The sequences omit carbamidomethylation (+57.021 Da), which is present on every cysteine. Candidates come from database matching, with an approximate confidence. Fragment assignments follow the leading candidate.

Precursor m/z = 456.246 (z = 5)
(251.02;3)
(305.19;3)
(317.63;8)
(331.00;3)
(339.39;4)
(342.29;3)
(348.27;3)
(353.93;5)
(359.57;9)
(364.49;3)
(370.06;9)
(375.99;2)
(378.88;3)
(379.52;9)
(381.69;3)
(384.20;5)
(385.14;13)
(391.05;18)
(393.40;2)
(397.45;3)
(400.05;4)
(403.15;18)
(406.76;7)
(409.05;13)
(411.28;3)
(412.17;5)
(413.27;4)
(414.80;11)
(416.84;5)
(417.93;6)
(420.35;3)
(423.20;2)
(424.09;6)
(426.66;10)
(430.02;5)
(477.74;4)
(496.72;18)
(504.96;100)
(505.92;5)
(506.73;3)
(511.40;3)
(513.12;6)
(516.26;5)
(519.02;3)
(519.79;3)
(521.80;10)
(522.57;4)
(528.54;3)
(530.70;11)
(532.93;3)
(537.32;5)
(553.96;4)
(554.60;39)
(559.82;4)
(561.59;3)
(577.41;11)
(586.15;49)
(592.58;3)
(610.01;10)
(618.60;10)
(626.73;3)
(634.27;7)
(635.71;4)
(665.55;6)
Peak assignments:
mz,ion
504.96,y7^2
586.15,b10^2
554.60,y8^2 or y13-18^3
391.05,b10^3
618.60,y9^2 or b15^3
521.80,b9^2
Ranking:
* DARKKWGAEQVQIWRRSY 0.90
Modified residues: none; Theoretical neutral mass: 2276.1927 Da; Share of listed intensity explained: 41%; Protein match: Phosphoglycerate mutase (gpm1, P36623); Position in protein: 106-123; Protein's organism: Schizosaccharomyces pombe; Residues the ladder does not order: D1-E9, Q12-Y18

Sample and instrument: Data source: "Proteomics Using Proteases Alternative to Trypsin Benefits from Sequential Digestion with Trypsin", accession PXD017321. The sample derives from Schizosaccharomyces pombe OY26. Sample conditions: strain: oy26; material: whole cell lysate; extract: in-gel digest with AspN. Proteolysis: Asp-N. The instrument was LTQ Orbitrap Elite, and the fragmentation method was CID. Fragment tolerance: 0.5 m/z.